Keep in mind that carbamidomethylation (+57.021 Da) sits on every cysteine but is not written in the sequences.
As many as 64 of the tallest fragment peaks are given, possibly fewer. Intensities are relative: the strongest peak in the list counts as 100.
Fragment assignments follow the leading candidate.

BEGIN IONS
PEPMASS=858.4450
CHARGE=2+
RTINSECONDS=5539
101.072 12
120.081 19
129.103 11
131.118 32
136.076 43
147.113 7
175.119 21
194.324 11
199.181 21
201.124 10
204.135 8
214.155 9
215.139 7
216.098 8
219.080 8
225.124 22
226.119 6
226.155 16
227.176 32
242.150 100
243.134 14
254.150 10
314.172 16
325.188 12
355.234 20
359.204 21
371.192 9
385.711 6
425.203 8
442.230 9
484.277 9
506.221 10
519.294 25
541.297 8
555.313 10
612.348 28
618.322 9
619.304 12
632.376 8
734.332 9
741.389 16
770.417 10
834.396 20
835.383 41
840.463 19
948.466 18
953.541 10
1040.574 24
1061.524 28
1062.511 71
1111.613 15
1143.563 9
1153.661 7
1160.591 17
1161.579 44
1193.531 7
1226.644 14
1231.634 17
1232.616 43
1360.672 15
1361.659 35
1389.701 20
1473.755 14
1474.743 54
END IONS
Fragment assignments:
175.12  y1 +R
506.22  y4 +SEN[Deamidated]
619.30  y5 +L
734.33  y6 +D
835.38  y7 +T
948.47  y8 +I
1062.51  y9 +N
1161.58  y10 +V
1232.62  y11 +A
1361.66  y12 +E
1474.74  y13 +L
242.15  b2 +LQ
355.23  b3 +L
484.28  b4 +E
555.31  b5 +A
1143.56  y10-H2O
225.12  b2-NH3
214.16  a2
201.12  int LS
215.14  int IT
243.13  int LE
314.17  int LEA
371.19  int QLE
442.23  int QLEA
101.07  imm. Q
Rank 1: LQLEAVNITDLSEN[Deamidated]R
Conf.: 99%
Also possible: -
Elemental formula: C72H122N20O28 | Calculated monoisotopic mass: 1714.8737 Da | Precursor error: +1.0 ppm | Share of listed intensity explained: 50% | Bond coverage: 11 of 14 | Measured neutral mass: 1714.875 Da | Residues the ladder does not order: L1-Q2, S12-N14

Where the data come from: The biological material was derived from Homo sapiens. Experimental condition: material: saliva; clinical group: healthy; fraction: 8. Digestion: trypsin. Fragmentation: HCD.